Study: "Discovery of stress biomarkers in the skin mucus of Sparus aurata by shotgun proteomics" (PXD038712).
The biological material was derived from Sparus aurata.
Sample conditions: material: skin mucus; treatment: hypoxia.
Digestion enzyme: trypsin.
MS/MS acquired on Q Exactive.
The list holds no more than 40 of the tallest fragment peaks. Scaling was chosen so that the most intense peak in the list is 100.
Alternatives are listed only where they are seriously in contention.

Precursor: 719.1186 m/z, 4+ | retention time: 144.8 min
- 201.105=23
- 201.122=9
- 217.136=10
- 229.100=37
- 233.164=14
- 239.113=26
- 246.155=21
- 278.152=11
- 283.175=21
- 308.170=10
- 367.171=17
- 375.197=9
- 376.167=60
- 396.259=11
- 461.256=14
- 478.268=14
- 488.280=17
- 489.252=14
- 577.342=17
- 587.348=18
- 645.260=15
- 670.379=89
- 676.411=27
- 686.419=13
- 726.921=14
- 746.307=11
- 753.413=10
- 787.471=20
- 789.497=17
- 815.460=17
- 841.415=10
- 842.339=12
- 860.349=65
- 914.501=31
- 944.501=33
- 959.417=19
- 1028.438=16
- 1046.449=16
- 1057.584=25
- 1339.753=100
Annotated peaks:
PM-CO internal 201.105
PM internal 229.100
b2 239.113
y2 246.155
PGK internal 283.175
b3 367.171
y3 375.197
PMF internal 376.167
IPGK internal 396.259
y4 488.280
PMFI internal 489.252
y5 587.348
b5 645.260
y12++ 670.379
y6 686.419
y13++ 726.921
b6 746.307
y7 815.460
b7-H2O 842.339
b7 860.349
y16++ 914.501
y8 944.501
b8 959.417
b9-H2O 1028.438
b9 1046.449
y9 1057.584
y12 1339.753
Peptide: THQYDTNVSPMFIPGKIEEVVLEAR 99%
Modified residues: none
Theoretical neutral mass: 2872.4429 Da
Precursor mass error: +0.8 ppm
Share of listed intensity explained: 81%
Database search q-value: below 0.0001
Protein's organism: Sparus aurata
Neutral mass: 2872.445 Da
Order not shown by the fragments: T1-H2, Y4-D5, P10-F12, P14-K16, A24-R25